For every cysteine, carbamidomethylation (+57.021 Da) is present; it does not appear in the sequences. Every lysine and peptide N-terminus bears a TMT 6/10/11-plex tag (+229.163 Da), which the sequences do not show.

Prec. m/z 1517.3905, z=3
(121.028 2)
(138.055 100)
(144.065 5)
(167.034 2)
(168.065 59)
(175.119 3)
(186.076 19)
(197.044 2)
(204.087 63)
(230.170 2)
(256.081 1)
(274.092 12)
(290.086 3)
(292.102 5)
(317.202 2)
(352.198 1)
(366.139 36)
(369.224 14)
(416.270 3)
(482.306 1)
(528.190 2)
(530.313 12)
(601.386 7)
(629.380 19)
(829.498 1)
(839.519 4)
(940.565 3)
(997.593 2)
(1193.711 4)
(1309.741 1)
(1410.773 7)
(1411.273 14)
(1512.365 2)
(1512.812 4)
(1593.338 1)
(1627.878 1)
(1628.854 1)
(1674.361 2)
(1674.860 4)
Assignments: none made
Peptide candidates: unassigned
Observed mass: 4549.150 Da

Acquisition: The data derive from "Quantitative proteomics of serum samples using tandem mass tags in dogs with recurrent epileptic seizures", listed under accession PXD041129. This one is from Canis lupus. Conditions of this sample: material: serum. Protease used: trypsin. Instrument: Q Exactive.